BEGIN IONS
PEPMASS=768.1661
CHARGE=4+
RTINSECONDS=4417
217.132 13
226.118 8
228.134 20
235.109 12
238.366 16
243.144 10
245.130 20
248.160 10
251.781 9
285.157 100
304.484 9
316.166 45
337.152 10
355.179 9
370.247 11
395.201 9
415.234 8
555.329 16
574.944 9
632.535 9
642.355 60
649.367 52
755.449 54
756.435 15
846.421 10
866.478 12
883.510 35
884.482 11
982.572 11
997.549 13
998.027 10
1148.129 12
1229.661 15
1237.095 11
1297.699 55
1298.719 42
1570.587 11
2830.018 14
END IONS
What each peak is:
- 248.160: y2 +TK
- 555.329: y5 +GHL
- 642.355: y6 +S
- 755.449: y7 +L
- 883.510: y8 +Q
- 982.572: y9 +V
- 649.367: y12++ +PFA
- 285.157: b3 +LGN
- 866.478: y8-NH3
- 217.132: internal PF-CO
- 228.134: internal NI
- 235.109: internal YA
- 243.144: internal NK
- 245.130: internal PF
- 316.166: internal PFA
- 415.234: internal VPFA
Top hit: LGNINTYADDLQNKLVPFAVQLSGHLTK (90%)
Mods: none | Molecular formula: C138H221N37O42 | Calculated monoisotopic mass: 3068.6295 Da | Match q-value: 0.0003 | Source protein: Apolipoprotein A-IV (Apoa4, P02651) | Position in protein: 66-93 | Measured neutral mass: 3068.635 Da | Order not shown by the fragments: L1-N3, I4-V16, P17-A19, G24-L26, T27-K28

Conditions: Source organism: Rattus norvegicus. Cells lysed in IP lysis buffer; media proteins acetone-precipitated; urea denaturation, TCEP reduction, iodoacetamide alkylation, trypsin digestion, C18 tip desalting; LC-MS/MS on Q Exactive. Conditions of this sample: treatment: vehicle (DMSO); dose: 0 µM (1% DMSO); time: 24 h. Digestion enzyme: trypsin. For these measurements the instrument was Q Exactive.